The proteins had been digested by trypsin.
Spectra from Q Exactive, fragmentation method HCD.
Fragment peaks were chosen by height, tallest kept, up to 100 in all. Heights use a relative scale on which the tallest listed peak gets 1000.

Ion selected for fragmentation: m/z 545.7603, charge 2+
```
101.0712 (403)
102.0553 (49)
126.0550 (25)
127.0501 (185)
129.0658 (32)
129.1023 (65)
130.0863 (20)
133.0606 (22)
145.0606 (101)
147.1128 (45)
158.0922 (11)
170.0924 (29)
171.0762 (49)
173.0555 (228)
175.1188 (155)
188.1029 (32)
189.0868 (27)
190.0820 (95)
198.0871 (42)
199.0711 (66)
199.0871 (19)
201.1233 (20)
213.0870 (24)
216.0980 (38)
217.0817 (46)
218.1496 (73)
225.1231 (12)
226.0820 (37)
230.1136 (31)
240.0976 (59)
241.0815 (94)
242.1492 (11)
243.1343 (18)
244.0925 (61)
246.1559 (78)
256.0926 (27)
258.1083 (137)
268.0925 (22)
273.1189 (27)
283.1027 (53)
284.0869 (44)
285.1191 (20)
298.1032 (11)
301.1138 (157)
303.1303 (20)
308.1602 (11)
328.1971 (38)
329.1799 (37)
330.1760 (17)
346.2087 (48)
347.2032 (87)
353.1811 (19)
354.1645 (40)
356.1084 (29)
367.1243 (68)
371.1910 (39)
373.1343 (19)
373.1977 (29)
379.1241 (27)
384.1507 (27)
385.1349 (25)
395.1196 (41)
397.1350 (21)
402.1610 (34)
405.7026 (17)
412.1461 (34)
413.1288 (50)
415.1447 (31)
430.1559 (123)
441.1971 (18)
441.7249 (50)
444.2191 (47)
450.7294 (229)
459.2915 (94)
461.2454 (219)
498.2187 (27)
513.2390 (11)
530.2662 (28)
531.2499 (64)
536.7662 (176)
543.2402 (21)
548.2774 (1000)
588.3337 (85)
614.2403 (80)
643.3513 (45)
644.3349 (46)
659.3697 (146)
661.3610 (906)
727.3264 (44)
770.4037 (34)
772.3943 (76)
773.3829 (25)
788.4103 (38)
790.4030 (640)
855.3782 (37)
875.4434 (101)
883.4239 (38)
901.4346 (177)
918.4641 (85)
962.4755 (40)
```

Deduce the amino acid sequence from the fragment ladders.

At charge 2+, a precursor m/z of 545.7603 gives a neutral mass of 1089.506 Da.

The y series goes from the C-terminus, and its starting value is water plus a proton (19.018):
y1 175.1188: +156.1010 = R
y2 246.1559: +71.0371 = A
y3 347.2032: +101.0473 = T
y4 461.2454: +114.0422 = N
y5 548.2774: +87.0320 = S
y6 661.3610: +113.0836 = L/I
y7 790.4030: +129.0420 = E
y8 918.4641: +128.0611 = Q
Delta mass, final y ion to intact peptide (MH+): 172.05 = a gap consistent with D + G

In the b series, reading runs from the N-terminus and begins at a proton (1.007):
b2 173.0555: +172.0482 = a gap consistent with D + G
b3 301.1138: +128.0583 = Q
b4 430.1559: +129.0421 = E
b5 543.2402: +113.0843 = L/I

Result: [172.0482 Da]QELSNTAR, incomplete where a mass is shown. Any L could be I.

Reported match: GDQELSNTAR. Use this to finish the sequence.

172.0482 Da is GD, whose residues add up to 172.048.
The whole peptide comes to 1089.505 Da, against 1089.506 measured.

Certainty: confident, 99%
Annotated peaks: 101.07: immonium Q, 102.06: immonium E, 145.06: a2+, 158.09: y1-NH3+, 173.06: b2+, 175.12: y1+, 188.10: internal NT-CO, 198.09: internal NT-H2O, 201.12: internal LS, 216.10: internal NT, 225.12: internal EL-H2O, 230.11: internal QE-CO, 240.10: internal QE-H2O, 243.13: internal EL, 244.09: internal DQ, 246.16: y2+, 258.11: internal QE, 273.12: a3+, 283.10: b3-H2O+, 284.09: b3-NH3+, 285.12: internal SNT-H2O, 301.11: b3+, 303.13: internal SNT, 330.18: y3-NH3+, 347.20: y3+, 353.18: internal QEL-H2O, 371.19: internal QEL, 373.13: internal DQE, 402.16: a4+, 412.15: b4-H2O+, 413.13: b4-NH3+, 430.16: b4+, 444.22: y4-NH3+, 450.73: y8-H2O++, 461.25: y4+, 530.27: y5-H2O+, 531.25: y5-NH3+, 543.24: b5+, 548.28: y5+, 643.35: y6-H2O+, 644.33: y6-NH3+, 661.36: y6+, 772.39: y7-H2O+, 773.38: y7-NH3+, 790.40: y7+, 901.43: y8-NH3+, 918.46: y8+